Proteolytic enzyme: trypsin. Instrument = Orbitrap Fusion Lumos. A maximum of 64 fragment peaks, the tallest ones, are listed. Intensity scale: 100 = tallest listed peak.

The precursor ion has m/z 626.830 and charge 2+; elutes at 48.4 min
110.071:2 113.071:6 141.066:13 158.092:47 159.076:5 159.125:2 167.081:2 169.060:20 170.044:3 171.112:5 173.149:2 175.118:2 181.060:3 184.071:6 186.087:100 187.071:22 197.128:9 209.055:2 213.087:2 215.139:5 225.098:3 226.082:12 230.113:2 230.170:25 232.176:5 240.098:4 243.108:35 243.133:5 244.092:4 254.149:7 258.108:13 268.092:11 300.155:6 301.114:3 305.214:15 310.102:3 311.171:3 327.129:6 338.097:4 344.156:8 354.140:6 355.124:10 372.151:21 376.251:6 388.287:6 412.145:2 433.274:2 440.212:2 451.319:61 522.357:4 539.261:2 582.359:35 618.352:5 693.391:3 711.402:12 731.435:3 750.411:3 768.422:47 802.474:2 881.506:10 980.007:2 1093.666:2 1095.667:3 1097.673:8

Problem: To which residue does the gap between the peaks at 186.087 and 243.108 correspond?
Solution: Taking the difference yields 57.021, in agreement with glycine (G), residue mass 57.021.

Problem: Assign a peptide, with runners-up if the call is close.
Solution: NAGEIGEMK(tmtpro) (near certain, 99%)

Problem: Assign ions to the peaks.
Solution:
m/z 451.319: y1
m/z 582.359: y2
m/z 711.402: y3
m/z 768.422: y4
m/z 881.506: y5
m/z 186.087: b2
m/z 243.108: b3
m/z 372.151: b4
m/z 693.391: y3-H2O
m/z 750.411: y4-H2O
m/z 169.060: b2-NH3
m/z 225.098: b3-H2O
m/z 226.082: b3-NH3
m/z 354.140: b4-H2O
m/z 355.124: b4-NH3
m/z 158.092: a2
m/z 344.156: a4
m/z 159.076: GE-CO internal
m/z 171.112: IG internal
m/z 187.071: GE internal
m/z 215.139: EI-CO internal
m/z 240.098: AGE-H2O internal
m/z 243.133: EI internal
m/z 258.108: AGE internal
m/z 300.155: GEI internal
m/z 305.214: whole tag

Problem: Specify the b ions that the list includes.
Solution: b2, b3 and b4.

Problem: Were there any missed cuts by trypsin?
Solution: No missed sites.